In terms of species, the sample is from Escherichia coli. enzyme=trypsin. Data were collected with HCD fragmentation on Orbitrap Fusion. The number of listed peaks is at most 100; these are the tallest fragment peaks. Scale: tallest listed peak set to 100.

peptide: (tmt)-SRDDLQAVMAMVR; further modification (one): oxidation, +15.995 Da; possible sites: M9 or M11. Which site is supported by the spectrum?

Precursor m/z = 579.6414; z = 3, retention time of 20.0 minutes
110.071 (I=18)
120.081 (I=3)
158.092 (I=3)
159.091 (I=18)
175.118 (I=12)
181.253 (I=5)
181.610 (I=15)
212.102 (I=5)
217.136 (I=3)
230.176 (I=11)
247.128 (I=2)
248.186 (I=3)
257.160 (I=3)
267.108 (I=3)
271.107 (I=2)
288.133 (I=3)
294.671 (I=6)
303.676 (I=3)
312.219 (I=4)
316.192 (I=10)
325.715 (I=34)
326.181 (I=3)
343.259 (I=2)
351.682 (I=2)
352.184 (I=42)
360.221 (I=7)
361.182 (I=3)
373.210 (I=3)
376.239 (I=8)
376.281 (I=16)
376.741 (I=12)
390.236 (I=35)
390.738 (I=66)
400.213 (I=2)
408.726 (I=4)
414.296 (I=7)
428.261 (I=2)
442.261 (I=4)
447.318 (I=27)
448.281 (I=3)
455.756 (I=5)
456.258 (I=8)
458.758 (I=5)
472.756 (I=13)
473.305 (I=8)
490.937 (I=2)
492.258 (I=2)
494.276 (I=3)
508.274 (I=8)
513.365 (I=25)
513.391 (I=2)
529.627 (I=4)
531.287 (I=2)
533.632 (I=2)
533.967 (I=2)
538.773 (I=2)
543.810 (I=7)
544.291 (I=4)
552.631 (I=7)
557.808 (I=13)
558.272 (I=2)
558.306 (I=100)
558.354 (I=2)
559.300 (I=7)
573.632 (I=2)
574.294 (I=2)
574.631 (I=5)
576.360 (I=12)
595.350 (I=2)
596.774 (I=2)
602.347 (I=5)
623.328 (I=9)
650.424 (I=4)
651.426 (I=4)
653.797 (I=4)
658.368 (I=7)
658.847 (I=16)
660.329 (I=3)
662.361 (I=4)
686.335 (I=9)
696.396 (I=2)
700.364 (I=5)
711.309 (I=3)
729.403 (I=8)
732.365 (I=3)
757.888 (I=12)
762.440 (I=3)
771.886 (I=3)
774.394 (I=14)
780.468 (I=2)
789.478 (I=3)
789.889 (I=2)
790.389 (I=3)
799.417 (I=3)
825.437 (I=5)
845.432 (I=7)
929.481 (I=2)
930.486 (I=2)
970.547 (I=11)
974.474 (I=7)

The site that agrees with y4 at 492.258, b9(2+) at 623.328 and b10(2+) at 658.847 is M11 and not M9. M11 is the site: (tmt)-SRDDLQAVMAM(ox)VR.

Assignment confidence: 0.98
What each peak is: 158.09 [y1-NH3] | 175.12 [y1] | 257.16 [y2-NH3] | 294.67 [b3(2+)] | 352.18 [b4(2+)] | 400.21 [b5-NH3(2+)] | 408.73 [b5(2+)] | 428.26 [y4-CH4SO] | 472.76 [b6(2+)] | 473.31 [b2] | 492.26 [y4] | 508.27 [b7(2+)] | 557.81 [b8(2+)] | 558.31 [precursor-CH4SO(3+)] | 559.30 [y5-CH4SO] | 573.63 [precursor-H2O(3+)] | 623.33 [b9(2+)] | 658.37 [y6-CH4SO] | 658.85 [b10(2+)] | 686.34 [b4-NH3] | 732.37 [b11(2+)] | 799.42 [b5-NH3] | 970.55 [y9-CH4SO]